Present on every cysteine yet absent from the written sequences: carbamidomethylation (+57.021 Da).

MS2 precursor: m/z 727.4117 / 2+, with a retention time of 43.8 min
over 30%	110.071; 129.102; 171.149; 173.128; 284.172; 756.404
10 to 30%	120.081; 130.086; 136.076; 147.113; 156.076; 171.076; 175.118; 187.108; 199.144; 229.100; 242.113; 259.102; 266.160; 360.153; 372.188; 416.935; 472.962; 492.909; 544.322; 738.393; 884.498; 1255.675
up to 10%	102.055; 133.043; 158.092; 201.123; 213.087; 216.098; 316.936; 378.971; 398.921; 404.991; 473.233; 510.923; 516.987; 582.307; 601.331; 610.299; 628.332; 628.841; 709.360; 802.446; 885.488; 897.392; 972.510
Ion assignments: 147.11 = y(1); 284.17 = y(2); 544.32 = y(4); 756.40 = y(6); 884.50 = y(7); 1255.68 = y(11); 199.14 = b(2); 129.10 = y(1)-H2O; 130.09 = y(1)-NH3; 266.16 = y(2)-H2O; 738.39 = y(6)-H2O; 171.15 = a(2); 187.11 = int(VS); 213.09 = int(PD); 259.10 = int(SGN); 360.15 = int(PDF); 372.19 = int(SGNL); 610.30 = int(PDFLH); 110.07 = imm(H); 120.08 = imm(F)
Leading candidate: VVSGNLKPDFLHK
Certainty: 99%
Modified residues: none | Precursor error: -0.0 ppm | Matched intensity: 67% | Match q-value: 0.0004 | Neutral mass: 1452.809 Da | Residues the ladder does not order: S3-L6, P8-D9, F10-L11

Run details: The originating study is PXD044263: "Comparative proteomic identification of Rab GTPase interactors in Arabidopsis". The origin of the sample is Arabidopsis thaliana. Experimental condition: strain: Col-0; material: roots; treatment: naphthyl acetic acid; dose: 5 µM; time: 3 days after treatment (17 days growth); medium: 0.3x Murashige and Skoog, 1% sucrose, liquid; extract: anti-GFP co-immunoprecipitation of crosslinked microsomes. Protease for the digest: trypsin. Mass spectrometer used: Q Exactive.